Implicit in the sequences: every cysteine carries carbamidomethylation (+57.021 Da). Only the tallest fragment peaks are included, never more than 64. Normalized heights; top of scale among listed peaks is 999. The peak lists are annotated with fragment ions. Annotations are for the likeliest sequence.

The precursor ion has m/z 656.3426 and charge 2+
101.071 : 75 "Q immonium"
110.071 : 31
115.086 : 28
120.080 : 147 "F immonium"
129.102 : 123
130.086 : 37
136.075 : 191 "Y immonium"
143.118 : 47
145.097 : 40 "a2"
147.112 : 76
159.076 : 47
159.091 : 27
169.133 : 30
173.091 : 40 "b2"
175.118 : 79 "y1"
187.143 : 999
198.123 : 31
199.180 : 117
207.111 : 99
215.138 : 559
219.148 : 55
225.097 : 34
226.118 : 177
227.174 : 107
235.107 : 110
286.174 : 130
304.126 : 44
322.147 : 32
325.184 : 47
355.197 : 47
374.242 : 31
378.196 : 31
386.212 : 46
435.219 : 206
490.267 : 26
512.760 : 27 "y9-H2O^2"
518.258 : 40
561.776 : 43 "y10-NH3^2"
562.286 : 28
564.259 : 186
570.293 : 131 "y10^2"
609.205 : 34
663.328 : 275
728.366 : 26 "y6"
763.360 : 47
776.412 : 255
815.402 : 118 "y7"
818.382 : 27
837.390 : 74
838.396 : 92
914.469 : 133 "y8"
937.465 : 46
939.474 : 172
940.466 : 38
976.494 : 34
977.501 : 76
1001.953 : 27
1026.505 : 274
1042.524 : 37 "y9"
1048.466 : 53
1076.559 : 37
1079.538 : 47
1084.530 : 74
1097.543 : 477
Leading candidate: TAPQVSSYGVFR (confidence 0.90)
Calculated monoisotopic mass: 1310.6619 Da
Intensity explained: 16%
Bonds covered: 6 of 11
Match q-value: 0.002
Measured neutral mass: 1310.671 Da

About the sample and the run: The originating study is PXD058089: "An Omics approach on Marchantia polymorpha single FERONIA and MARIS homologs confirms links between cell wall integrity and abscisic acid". Biological source: Marchantia polymorpha. Sample conditions: run type: fraction series; material: thallus with rhizoids; pooled conditions: Tak-1, Tak-2, Mpfer-1, Mpmri-1; extract: strong cation exchange fractionation; fraction: SCX fraction 7. Proteolysis was carried out with trypsin. Instrument = Q Exactive Plus; fragmentation = HCD.